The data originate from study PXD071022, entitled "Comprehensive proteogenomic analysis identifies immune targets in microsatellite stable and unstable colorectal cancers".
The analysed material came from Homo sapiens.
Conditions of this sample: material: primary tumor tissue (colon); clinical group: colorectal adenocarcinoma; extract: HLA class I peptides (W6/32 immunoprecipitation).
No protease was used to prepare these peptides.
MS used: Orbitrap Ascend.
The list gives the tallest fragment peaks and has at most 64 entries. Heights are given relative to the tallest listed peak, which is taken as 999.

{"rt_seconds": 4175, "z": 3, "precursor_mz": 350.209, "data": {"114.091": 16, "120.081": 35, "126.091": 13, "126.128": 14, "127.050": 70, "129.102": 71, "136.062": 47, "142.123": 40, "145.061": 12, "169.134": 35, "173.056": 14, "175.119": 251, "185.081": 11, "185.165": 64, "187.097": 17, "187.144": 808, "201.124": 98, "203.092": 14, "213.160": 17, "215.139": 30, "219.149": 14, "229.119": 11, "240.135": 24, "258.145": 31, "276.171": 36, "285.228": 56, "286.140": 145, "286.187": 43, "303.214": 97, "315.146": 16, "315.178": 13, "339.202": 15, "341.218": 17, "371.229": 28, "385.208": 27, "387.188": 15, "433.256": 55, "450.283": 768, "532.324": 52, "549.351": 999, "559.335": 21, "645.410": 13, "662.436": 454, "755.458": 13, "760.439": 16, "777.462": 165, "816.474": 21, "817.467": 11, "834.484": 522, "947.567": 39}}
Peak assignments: 175.12 is y1 +R, 303.21 is y2 +K, 450.28 is y3 +F, 549.35 is y4 +V, 662.44 is y5 +I, 777.46 is y6 +D, 834.48 is y7 +G, 947.57 is y8 +L, 215.14 is b2 +TL, 387.19 is b4 +GD, 286.19 is y2-17, 433.26 is y3-17, 532.32 is y4-17, 645.41 is y5-17, 760.44 is y6-17, 816.47 is y7-18, 187.14 is a2, 145.06 is GD-28 internal, 173.06 is GD internal, 185.17 is IV-28 internal, 201.12 is DI-28 internal, 213.16 is IV internal, 229.12 is DI internal, 276.17 is FK internal, 286.14 is LGD internal, 385.21 is GDIV internal, 120.08 is immonium F
Possible identities:
1) TLGDIVFKR, 99%
Molecular formula: C48H81N13O13
Theoretical neutral mass: 1047.6077 Da
Protein: Fatty acid-binding protein, liver (FABP1, P07148)
Position in protein: 114-122
Taxon: Homo sapiens